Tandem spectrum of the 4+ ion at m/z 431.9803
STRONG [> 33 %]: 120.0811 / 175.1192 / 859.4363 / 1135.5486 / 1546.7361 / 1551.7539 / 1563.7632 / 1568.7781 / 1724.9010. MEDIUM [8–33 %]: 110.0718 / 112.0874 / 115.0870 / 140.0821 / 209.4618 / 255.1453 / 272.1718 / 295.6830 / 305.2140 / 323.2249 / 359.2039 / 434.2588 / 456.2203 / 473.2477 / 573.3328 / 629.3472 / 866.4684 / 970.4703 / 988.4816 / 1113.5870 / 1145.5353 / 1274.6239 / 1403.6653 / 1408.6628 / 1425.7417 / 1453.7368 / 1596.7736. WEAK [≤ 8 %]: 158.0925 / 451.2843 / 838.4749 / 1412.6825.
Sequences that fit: {"(tmtpro)-ERFETERNSPR": "almost certain"}
PTMs: a TMTpro tag on the N-terminus; Calculated mass: 1723.8926 Da; Backbone bonds with an ion: 9 of 10; Taxon: Homo sapiens; Order not shown by the fragments: T5-E6
Ions assigned: 175.12 (y1), 272.17 (y2), 359.20 (y3), 473.25 (y4), 629.35 (y5), 859.44 (y7), 988.48 (y8), 1135.55 (y9), 434.26 (b1), 295.68 (b2++), 866.47 (b4), 1453.74 (b9), 158.09 (y1-NH3), 255.15 (y2-NH3), 456.22 (y4-NH3), 970.47 (y8-H2O), 1274.62 (y10-NH3), 573.33 (b2-NH3), 838.47 (a4), 1425.74 (a9), 1724.90 (p), 112.09 (Imm-R-NH3), 120.08 (Imm-F), 305.21 (tag ion)

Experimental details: The biological source of the sample is Homo sapiens. Proteins were subjected to digestion with trypsin. Spectrometer: Q Exactive HF-X. Note that fragments of known charge are reported as if singly charged.